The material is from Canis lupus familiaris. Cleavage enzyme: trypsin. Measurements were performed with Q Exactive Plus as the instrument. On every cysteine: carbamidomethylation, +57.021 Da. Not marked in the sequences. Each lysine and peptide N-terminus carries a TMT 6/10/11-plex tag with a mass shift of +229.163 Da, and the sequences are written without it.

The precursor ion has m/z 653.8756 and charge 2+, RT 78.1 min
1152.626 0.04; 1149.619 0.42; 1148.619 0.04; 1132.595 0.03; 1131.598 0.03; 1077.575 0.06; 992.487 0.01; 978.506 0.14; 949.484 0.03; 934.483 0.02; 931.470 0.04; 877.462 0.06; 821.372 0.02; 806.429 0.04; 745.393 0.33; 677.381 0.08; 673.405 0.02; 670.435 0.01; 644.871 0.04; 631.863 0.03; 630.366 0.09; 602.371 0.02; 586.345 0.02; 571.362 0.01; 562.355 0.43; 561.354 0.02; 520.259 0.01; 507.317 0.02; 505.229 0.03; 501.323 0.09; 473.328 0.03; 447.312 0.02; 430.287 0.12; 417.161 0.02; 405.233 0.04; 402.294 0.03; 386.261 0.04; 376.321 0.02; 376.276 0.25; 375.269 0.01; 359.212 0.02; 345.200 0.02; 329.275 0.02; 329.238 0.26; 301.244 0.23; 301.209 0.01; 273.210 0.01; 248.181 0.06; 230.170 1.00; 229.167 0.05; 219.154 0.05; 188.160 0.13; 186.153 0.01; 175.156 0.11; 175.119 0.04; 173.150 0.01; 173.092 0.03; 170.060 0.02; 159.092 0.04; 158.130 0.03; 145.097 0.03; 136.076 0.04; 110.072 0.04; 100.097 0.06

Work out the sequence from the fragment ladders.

The precursor appears at m/z 653.8756 with charge 2+; its neutral mass is 1305.737 Da.

The y series is read from the C-terminus and starts from water plus a proton (19.018):
y1 376.276: +357.258 = K(+229.16)
y2 562.355: +186.079 = W
y3 677.381: +115.026 = D
y4 806.429: +129.048 = E
y5 877.462: +71.033 = A
y6 978.506: +101.044 = T
Step from the last y ion to MH+: 328.24 = V with the terminal +229.16

b-ion series, N-terminus onward, starting at 1.007 (a proton):
b1 329.238: +328.231 = V with the terminal +229.16
b2 430.287: +101.049 = T
b3 501.323: +71.036 = A
b4 630.366: +129.043 = E
b5 745.393: +115.027 = D
b6 931.470: +186.077 = W
What remains between the final b ion and the whole peptide (MH+, less water)? 357.26 = K(+229.16)

The matched sequence, VTAEDWK, has a theoretical mass of 1305.733 Da.

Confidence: confident
What each peak is: {"y1": 376.276, "y2": 562.355, "y3": 677.381, "y4": 806.429, "y5": 877.462, "y6": 978.506, "b1": 329.238, "b2": 430.287, "b3": 501.323, "b4": 630.366, "b5": 745.393, "b6": 931.470, "a1": 301.244, "a2": 402.294, "a3": 473.328, "a4": 602.371, "p-H2O(2+)": 644.871, "int. TA-CO": 145.097, "int. TA": 173.092, "int. TAED": 417.161, "immonium W": 159.092, "whole tag": 230.170}